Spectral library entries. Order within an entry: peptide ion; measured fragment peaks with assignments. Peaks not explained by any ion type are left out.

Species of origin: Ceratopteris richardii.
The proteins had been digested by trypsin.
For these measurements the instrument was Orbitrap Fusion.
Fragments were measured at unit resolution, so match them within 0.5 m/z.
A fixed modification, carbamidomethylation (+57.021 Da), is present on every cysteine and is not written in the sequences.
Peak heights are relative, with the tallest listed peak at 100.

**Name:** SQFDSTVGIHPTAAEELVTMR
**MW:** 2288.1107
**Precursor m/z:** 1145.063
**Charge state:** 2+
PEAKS
862.87|16 y16(2+)
1072.41|46 b10
1073.34|26 b10 isotope
1217.55|85 y11
1218.73|39 y11 isotope
1354.62|100 y12
1355.54|26 y12 isotope
1524.67|57 y14
1525.75|26 y14 isotope
1623.71|31 y15
Estimated confidence: secure

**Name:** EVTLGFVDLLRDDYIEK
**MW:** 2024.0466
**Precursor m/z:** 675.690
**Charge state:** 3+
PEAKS
312.10|3 b3-H2O
425.26|5 b4-H2O
482.19|8 b5-H2O
483.19|2 b5-H2O isotope
582.95|2 y9(2+)
599.83|14 y15(3+)
629.32|10 b6-H2O
630.24|1 b6-H2O isotope
640.46|7 y10(2+)
689.96|31 y11(2+)
763.56|21 y12(2+)
792.09|100 y13(2+)
848.58|16 y14(2+)
899.10|26 y15(2+)
Estimated confidence: secure